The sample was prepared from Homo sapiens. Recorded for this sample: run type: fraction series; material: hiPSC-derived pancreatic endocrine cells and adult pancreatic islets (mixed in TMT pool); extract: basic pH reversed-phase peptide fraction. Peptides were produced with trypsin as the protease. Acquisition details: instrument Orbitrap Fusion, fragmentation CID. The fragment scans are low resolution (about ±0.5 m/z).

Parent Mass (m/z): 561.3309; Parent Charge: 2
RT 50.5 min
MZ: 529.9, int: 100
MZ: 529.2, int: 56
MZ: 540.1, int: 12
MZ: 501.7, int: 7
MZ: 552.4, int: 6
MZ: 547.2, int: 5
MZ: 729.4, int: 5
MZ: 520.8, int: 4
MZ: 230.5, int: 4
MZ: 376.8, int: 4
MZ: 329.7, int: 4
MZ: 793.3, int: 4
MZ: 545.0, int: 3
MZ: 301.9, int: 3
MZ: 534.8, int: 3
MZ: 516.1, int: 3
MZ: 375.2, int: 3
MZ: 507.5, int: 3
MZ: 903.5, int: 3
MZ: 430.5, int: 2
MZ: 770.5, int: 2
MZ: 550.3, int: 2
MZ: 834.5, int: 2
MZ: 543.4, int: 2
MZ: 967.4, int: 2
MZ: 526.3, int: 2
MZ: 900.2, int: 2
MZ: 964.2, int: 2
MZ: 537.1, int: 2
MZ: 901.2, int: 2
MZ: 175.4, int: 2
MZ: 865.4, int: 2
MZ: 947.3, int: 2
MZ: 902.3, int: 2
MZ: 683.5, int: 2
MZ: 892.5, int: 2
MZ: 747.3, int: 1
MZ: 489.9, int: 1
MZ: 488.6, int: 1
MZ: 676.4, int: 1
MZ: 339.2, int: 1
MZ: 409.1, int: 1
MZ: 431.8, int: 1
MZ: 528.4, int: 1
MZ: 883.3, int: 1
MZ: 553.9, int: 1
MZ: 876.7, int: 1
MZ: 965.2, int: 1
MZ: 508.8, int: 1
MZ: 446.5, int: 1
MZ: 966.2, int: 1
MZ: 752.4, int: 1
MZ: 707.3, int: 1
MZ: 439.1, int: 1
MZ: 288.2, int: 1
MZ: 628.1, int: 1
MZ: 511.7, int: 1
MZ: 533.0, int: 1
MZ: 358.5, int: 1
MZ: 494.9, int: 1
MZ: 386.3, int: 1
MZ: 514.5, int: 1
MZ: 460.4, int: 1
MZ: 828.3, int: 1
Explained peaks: 375.2 (y3); 793.3 (y7); 430.5 (b2); 529.2 (b3); 834.5 (b6); 729.4 (b5-H2O); 552.4 (precursor-H2O(2+))
Likeliest peptide: [TMT6plex]-VTVM[Oxidation]ASLR (prob. 0.99)
PTMs: a TMT 6/10/11-plex tag on the N-terminus and oxidation on M4; Mass error: -0.4 ppm; Bond coverage: 5 of 7; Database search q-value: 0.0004; Source protein: DNA-dependent protein kinase catalytic subunit (PRKDC, P78527); Measured neutral mass: 1120.647 Da; Residues whose order the peaks leave open: M4-A5, L7-R8